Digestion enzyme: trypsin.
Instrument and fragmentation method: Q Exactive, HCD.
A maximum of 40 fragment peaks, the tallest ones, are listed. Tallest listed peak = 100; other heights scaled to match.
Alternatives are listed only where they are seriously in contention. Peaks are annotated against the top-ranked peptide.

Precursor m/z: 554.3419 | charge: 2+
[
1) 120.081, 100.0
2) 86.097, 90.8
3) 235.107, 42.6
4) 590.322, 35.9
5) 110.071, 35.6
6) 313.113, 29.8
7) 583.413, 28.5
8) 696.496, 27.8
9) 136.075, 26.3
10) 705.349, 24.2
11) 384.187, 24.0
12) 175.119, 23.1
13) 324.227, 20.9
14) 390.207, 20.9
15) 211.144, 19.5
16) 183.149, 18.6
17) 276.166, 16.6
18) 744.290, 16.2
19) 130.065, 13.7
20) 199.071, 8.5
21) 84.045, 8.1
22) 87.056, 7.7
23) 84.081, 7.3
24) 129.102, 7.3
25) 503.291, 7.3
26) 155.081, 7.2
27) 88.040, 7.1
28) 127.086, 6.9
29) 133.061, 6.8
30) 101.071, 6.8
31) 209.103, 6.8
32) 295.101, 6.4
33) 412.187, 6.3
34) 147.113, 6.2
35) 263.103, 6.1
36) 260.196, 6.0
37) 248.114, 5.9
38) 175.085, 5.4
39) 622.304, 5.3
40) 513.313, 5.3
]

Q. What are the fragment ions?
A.
147.113 y1 +K
260.196 y2 +I
583.413 y5 +PII
696.496 y6 +L
199.071 b2 +[-17.0265]-QS
313.113 b3 +N
412.187 b4 +V
129.102 y1-H2O
295.101 b3-H2O
84.045 a1
384.187 a4
324.227 LPI internal
84.081 imm(K-NH3)
86.097 imm(L/I)
87.056 imm(N)
101.071 imm(Q)

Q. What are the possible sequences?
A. [-17.0265]-QSNVLPIIIK (99%)